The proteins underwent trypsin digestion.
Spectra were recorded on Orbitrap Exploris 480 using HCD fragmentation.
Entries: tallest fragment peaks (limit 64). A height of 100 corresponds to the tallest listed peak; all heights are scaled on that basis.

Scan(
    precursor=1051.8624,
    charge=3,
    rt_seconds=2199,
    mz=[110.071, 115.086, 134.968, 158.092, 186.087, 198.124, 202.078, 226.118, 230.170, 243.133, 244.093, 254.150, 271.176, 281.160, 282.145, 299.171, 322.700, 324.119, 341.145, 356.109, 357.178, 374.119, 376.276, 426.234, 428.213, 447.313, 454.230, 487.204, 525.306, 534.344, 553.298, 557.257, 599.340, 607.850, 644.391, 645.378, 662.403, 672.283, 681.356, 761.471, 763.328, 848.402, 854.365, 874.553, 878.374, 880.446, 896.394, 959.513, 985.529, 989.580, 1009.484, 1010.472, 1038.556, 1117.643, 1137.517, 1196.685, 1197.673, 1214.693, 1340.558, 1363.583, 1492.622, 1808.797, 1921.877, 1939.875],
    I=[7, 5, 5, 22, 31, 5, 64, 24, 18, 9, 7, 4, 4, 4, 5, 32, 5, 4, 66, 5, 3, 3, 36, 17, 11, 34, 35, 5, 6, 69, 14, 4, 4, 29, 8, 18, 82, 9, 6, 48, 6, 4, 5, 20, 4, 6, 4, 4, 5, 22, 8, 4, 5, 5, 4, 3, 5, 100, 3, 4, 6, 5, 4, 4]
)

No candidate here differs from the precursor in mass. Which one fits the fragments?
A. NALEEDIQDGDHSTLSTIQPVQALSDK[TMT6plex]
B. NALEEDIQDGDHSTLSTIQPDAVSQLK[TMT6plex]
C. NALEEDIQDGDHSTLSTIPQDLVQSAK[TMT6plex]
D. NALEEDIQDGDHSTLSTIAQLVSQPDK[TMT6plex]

C

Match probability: 0.99
Peaks accounted for: 376.28 = y1; 447.31 = y2; 534.34 = y3; 662.40 = y4; 761.47 = y5; 874.55 = y6; 989.58 = y7; 1117.64 = y8; 1214.69 = y9; 607.85 = y9^2+; 186.09 = b2; 299.17 = b3; 428.21 = b4; 557.26 = b5; 672.28 = b6; 763.33 = b14^2+; 1939.88 = b18; 644.39 = y4-18; 645.38 = y4-17; 322.70 = y4-18^2+; 1196.69 = y9-18; 1197.67 = y9-17; 599.34 = y9-17^2+; 281.16 = b3-18; 282.15 = b3-17; 896.39 = b8-17; 1808.80 = b17-18; 1921.88 = b18-18; 158.09 = a2; 271.18 = a3; 198.12 = internal PQ-28; 226.12 = internal PQ; 243.13 = internal LE; 244.09 = internal QD; 341.15 = internal PQD; 356.11 = internal EED-18; 357.18 = internal DIQ; 374.12 = internal EED; 454.23 = internal IPQD; 487.20 = internal LEED; 553.30 = internal PQDLV; 681.36 = internal PQDLVQ; 110.07 = Imm-H; 230.17 = tag ion